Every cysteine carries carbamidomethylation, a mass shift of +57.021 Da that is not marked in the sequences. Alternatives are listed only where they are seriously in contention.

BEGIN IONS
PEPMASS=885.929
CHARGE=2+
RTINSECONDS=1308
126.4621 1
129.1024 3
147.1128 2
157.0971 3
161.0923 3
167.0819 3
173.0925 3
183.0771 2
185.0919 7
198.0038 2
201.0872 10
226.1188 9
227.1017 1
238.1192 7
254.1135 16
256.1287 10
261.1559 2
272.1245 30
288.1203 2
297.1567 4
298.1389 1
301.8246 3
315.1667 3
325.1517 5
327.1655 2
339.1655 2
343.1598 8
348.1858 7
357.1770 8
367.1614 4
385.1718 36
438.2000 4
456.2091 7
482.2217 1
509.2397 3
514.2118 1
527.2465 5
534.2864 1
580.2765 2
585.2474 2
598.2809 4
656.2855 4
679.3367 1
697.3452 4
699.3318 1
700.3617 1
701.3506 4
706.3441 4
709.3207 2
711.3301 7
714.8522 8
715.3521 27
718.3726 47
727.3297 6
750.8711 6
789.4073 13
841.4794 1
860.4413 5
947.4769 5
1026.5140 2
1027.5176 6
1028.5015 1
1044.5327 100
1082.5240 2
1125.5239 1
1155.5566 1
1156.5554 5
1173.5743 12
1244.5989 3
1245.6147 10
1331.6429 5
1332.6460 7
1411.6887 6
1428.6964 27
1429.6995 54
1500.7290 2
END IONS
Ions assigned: y1 +K 147.11; y2 +N 261.16; y3 +S 348.19; y5 +SV 534.29; y7 +PS 718.37; y8 +A 789.41; y9 +A 860.44; y10 +S 947.48; y11 +P 1044.53; y12 +E 1173.57; y13 +A 1244.60; y14 +S 1331.64; y15 +P 1428.70; y15^2 714.85; b2 +EA 201.09; b3 +A 272.12; b4 +A 343.16; b6 +PS 527.25; b7 +A 598.28; b8 +E 727.33; y1-H2O 129.10; y7-H2O 700.36; y7-NH3 701.35; y11-H2O 1026.51; y12-H2O 1155.56; y12-NH3 1156.56; y15-NH3^2 706.34; b2-H2O 183.08; b3-H2O 254.11; b4-H2O 325.15; b6-H2O 509.24; b7-H2O 580.28; b8-H2O 709.32; a2 173.09; a4 315.17; a8 699.33; int(PS-CO) 157.10; int(PS-H2O) 167.08; int(PS) 185.09; int(EP) 227.10; int(APS-H2O) 238.12; int(APS) 256.13; int(SAE) 288.12; int(AEP) 298.14; int(AAPS) 327.17; int(PSAE) 385.17; int(PSAEP) 482.22; y14 13C 1332.65
Call: EAAAPSAEPSAAPSSVSNK 99%
Modified residues: none; Calculated mass: 1769.8432 Da; Share of listed intensity explained: 71%; Bonds covered: 15 of 18; Taxon: Sordaria macrospora; Measured neutral mass: 1769.843 Da; Order not fixed by the main ion series: E1-A2, P13-S14, S15-V16

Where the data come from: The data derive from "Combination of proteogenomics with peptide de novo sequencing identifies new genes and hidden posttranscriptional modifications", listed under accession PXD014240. The sample was prepared from Sordaria macrospora. Sample conditions: strain: R19027 (wild type); genotype: wild type; genome: PRJNA391581; material: mycelium; time: 7 days; medium: BMM liquid medium; method: trypsin digestion, pH 8. The peptides result from digestion with trypsin.